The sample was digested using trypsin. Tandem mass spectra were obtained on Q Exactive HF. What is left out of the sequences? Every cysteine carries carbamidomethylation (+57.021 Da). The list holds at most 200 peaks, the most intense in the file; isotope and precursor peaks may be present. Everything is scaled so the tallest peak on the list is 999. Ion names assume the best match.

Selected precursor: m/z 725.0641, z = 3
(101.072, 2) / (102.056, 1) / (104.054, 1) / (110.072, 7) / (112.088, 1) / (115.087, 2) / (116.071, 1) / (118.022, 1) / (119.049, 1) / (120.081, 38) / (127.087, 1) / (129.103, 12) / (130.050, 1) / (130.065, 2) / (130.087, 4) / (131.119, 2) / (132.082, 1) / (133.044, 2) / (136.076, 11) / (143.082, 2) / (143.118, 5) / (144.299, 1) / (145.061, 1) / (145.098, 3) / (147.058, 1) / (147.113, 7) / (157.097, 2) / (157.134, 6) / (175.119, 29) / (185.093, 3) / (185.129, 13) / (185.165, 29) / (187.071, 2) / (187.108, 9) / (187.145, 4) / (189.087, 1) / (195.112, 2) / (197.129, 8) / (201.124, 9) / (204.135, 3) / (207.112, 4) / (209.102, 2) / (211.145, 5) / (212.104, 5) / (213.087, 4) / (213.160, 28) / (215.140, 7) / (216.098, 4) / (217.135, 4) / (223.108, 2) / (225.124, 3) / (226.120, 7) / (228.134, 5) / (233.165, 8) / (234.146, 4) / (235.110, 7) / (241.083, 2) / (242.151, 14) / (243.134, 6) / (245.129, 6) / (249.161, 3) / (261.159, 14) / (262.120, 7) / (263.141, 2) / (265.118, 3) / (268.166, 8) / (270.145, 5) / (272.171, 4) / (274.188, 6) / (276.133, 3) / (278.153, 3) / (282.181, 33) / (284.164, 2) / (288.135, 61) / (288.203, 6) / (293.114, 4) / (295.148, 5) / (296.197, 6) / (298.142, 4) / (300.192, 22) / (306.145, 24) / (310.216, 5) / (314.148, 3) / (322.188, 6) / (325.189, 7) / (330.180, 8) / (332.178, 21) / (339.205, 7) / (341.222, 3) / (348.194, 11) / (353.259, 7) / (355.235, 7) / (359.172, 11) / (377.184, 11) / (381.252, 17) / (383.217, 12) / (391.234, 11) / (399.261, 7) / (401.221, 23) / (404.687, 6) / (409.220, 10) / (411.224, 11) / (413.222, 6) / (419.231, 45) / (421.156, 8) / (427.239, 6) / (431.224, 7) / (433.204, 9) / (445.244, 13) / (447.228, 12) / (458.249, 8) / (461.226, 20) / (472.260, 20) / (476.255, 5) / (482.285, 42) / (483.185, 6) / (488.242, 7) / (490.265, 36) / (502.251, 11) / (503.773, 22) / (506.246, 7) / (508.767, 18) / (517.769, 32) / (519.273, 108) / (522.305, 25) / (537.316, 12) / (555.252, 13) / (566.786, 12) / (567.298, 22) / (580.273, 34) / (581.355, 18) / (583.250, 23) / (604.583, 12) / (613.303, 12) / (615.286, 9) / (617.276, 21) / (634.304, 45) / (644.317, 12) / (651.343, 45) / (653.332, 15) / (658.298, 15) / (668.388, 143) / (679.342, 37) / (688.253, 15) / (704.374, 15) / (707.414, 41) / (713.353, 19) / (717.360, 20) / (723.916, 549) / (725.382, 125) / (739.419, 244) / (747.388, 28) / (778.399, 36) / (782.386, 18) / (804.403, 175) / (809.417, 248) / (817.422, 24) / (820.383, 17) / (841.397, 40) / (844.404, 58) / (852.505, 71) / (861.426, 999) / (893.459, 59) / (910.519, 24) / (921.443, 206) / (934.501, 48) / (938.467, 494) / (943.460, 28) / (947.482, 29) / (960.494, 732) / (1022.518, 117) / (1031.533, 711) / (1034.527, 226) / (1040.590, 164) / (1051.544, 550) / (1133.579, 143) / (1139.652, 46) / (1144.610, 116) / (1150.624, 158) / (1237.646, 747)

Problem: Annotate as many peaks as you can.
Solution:
mz,ion
101.072,imm. Q
110.072,imm. H
112.088,imm. R-17
145.098,a2
175.119,y1
295.148,y2-17
383.217,y3
404.687,b8^2
461.226,b9^2
482.285,y4
508.767,b10-18^2
517.769,b10^2
555.252,a6
567.298,b11^2
581.355,y5
583.250,b6
668.388,y6
739.419,y7
852.505,y8
921.443,b9
1034.527,b10
1040.590,y10
1133.579,b11
1139.652,y11

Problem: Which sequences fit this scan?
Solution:
#1 TADTGHPQILVTSLASVVAHR (prob. 99%)
Apparently also in the isolation window: ASFLAVGGLDNMVR [z=2] - y2 274.188, b3 306.145, b4 419.231, b5 490.265, y4 519.273, y6 747.388, y7 804.403, y8 861.426, y9 960.494, y10 1031.533, y11 1144.610